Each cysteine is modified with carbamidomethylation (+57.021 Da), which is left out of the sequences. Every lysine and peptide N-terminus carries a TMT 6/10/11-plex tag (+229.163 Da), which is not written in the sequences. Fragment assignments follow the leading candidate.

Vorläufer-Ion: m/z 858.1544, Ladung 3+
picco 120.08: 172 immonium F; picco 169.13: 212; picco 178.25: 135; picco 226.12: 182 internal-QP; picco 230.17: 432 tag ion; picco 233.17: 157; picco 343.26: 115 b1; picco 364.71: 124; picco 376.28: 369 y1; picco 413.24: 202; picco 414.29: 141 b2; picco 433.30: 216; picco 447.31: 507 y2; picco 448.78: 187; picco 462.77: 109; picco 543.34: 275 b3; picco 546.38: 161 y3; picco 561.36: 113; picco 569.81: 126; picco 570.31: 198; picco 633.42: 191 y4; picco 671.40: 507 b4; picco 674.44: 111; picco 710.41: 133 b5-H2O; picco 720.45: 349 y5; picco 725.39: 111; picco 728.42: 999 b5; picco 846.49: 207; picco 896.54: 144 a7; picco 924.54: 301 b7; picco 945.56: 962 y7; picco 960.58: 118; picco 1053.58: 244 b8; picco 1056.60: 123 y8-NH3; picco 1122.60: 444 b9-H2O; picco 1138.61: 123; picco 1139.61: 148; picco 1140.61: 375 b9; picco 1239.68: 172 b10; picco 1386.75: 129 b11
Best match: IAEQGPVESVFIQPQSSVAK, 99%
PTMs: only the fixed ones; Calculated mass: 2571.4314 Da; Precursor mass error: +3.9 ppm; Bond coverage: 16 of 19; From protein: Methionine import ATP-binding protein MetN (metN, Q24QI5); Residues: 219-238; Taxon: Desulfitobacterium hafniense; Precursor neutral mass: 2571.441 Da

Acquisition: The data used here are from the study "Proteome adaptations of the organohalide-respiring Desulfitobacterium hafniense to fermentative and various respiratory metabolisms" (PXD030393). Species sampled: Desulfitobacterium hafniense DCB-2. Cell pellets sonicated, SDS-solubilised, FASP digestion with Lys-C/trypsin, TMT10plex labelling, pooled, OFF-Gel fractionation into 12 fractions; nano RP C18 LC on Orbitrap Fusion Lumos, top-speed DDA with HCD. The sample: strain: DCB-2; material: cells; extract: OFF-Gel peptide fraction; fraction: 02. Peptides were generated by digestion with trypsin. Measured on Orbitrap Fusion Lumos (HCD).